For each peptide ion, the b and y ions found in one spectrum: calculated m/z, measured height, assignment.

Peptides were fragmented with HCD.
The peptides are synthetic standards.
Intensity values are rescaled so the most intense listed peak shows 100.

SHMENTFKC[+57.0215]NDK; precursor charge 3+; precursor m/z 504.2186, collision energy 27
147.113: 9.7 "y1"
225.098: 43.1 "b2"
262.140: 1.1 "y2"
332.658: 3.0 "y5++"
356.139: 6.4 "b3"
376.183: 1.1 "y3"
406.192: 4.1 "y6++"
456.716: 2.7 "y7++"
485.181: 4.1 "b4"
513.737: 6.9 "y8++"
536.213: 15.7 "y4"
568.237: 0.7 "b9++"
578.259: 12.5 "y9++"
599.224: 4.0 "b5"
625.258: 2.3 "b10++"
643.779: 100.0 "y10++"
664.308: 16.9 "y5"
682.772: 11.8 "b11++"
700.272: 8.5 "b6"
712.308: 3.2 "y11++"
811.377: 6.5 "y6"
847.340: 3.2 "b7"
912.424: 1.4 "y7"
1026.467: 2.9 "y8"

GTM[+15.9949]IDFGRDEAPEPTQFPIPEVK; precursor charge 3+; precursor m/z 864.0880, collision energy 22
147.113: 3.9 "y1"
246.181: 10.3 "y2"
306.112: 14.8 "b3"
419.196: 4.0 "b4"
472.277: 44.3 "y4"
534.223: 7.3 "b5"
578.324: 100.0 "y10++"
605.264: 18.4 "b11++"
653.790: 13.3 "b12++"
681.291: 3.2 "b6"
682.413: 45.4 "y6"
691.372: 83.7 "y12++"
718.312: 25.9 "b13++"
726.890: 9.7 "y13++"
766.838: 3.8 "b14++"
817.362: 8.1 "b15++"
829.482: 27.9 "y7"
881.391: 11.8 "b16++"
954.925: 24.4 "b17++"
957.540: 5.7 "y8"
1003.452: 4.7 "b18++"
1029.021: 10.8 "y18++"
1058.588: 7.0 "y9"
1059.994: 8.2 "b19++"
1086.534: 18.2 "y19++"
1138.483: 7.9 "b10"
1143.076: 8.6 "y20++"
1155.641: 45.6 "y10"
1209.521: 58.4 "b11"
1284.683: 3.9 "y11"
1381.736: 11.7 "y12"
1435.616: 33.8 "b13"

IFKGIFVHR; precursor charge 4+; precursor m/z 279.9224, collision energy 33
156.593: 10.4 "y2++"
175.119: 100.0 "y1"
279.661: 6.1 "y4++"
312.178: 80.3 "y2"
411.246: 52.3 "y3"
558.315: 69.7 "y4"
671.399: 6.2 "y5"
728.420: 33.3 "y6"

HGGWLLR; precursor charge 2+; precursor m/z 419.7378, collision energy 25
175.119: 15.0 "y1"
195.088: 27.1 "b2"
252.109: 2.3 "b3"
276.140: 0.3 "b5++"
288.203: 1.8 "y2"
332.682: 0.2 "b6++"
401.287: 3.6 "y3"
438.188: 2.9 "b4"
551.273: 8.2 "b5"
587.366: 4.5 "y4"
644.388: 30.6 "y5"
664.357: 6.2 "b6"
701.409: 100.0 "y6"

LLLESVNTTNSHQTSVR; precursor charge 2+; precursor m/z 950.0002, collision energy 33
175.119: 15.7 "y1"
227.175: 87.7 "b2"
274.187: 5.8 "y2"
340.259: 20.6 "b3"
361.219: 14.9 "y3"
462.267: 27.5 "y4"
469.302: 13.1 "b4"
556.334: 8.2 "b5"
565.781: 4.8 "y10++"
590.326: 24.2 "y5"
622.803: 10.3 "y11++"
672.337: 9.0 "y12++"
715.853: 21.2 "y13++"
727.385: 25.4 "y6"
769.445: 1.9 "b7"
780.374: 14.4 "y14++"
814.417: 24.9 "y7"
836.916: 26.0 "y15++"
893.458: 8.5 "y16++"
928.460: 33.5 "y8"
1029.507: 49.4 "y9"
1130.555: 41.4 "y10"
1244.598: 100.0 "y11"
1309.675: 1.6 "b12"
1343.666: 24.2 "y12"
1430.698: 34.3 "y13"
1559.741: 13.0 "y14"

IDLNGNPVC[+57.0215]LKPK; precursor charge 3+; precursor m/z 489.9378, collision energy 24
147.113: 6.7 "y1"
229.118: 33.8 "b2"
244.166: 17.9 "y2"
323.191: 1.8 "y5++"
342.202: 3.2 "b3"
372.261: 2.9 "y3"
421.252: 22.7 "y7++"
456.245: 2.4 "b4"
478.273: 4.5 "y8++"
485.345: 6.0 "y4"
506.784: 12.3 "y9++"
563.805: 30.4 "y10++"
620.348: 89.8 "y11++"
627.310: 18.4 "b6"
645.375: 40.6 "y5"
677.861: 100.0 "y12++"
724.362: 2.9 "b7"
744.444: 2.4 "y6"
841.496: 19.4 "y7"
955.539: 3.2 "y8"
1012.561: 4.2 "y9"
1126.604: 1.4 "y10"

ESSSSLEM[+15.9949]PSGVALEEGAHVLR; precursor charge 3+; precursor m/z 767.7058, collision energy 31
175.119: 12.2 "y1"
217.082: 9.8 "b2"
262.669: 3.5 "y4++"
288.203: 13.8 "y2"
298.187: 1.1 "y5++"
304.114: 4.7 "b3"
326.698: 4.0 "y6++"
387.271: 9.5 "y3"
391.219: 2.9 "y7++"
455.741: 4.9 "y8++"
478.178: 2.0 "b5"
512.283: 8.0 "y9++"
524.330: 13.3 "y4"
547.801: 8.5 "y10++"
591.262: 3.7 "b6"
595.367: 5.3 "y5"
597.336: 1.8 "y11++"
625.846: 6.8 "y12++"
652.389: 26.1 "y6"
669.362: 7.1 "y13++"
717.889: 100.0 "y14++"
720.305: 3.9 "b7"
781.432: 24.6 "y7"
791.406: 22.0 "y15++"
855.928: 8.8 "y16++"
867.340: 2.5 "b8"
910.474: 30.4 "y8"
912.470: 8.3 "y17++"
955.986: 3.8 "y18++"
999.502: 2.8 "y19++"
1023.558: 19.3 "y9"
1043.018: 1.4 "y20++"
1094.595: 32.3 "y10"
1193.664: 4.1 "y11"
1250.685: 8.0 "y12"
1337.717: 3.6 "y13"
1434.770: 23.1 "y14"

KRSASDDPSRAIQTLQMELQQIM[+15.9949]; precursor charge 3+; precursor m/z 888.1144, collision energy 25
166.053: 100.0 "y1"
279.137: 66.1 "y2"
407.196: 18.9 "y3"
535.254: 11.2 "y4"
586.294: 8.3 "b11++"
642.836: 14.2 "b12++"
645.331: 12.6 "b6"
648.339: 9.0 "y5"
706.866: 16.4 "b13++"
757.390: 13.9 "b14++"
760.358: 33.9 "b7"
777.381: 6.8 "y6"
813.932: 32.5 "b15++"
877.961: 41.7 "b16++"
943.481: 33.3 "b17++"
951.992: 15.8 "y16++"
1008.002: 72.9 "b18++"
1064.544: 49.0 "b19++"
1128.574: 68.8 "b20++"
1192.603: 67.3 "b21++"
1249.145: 28.4 "b22++"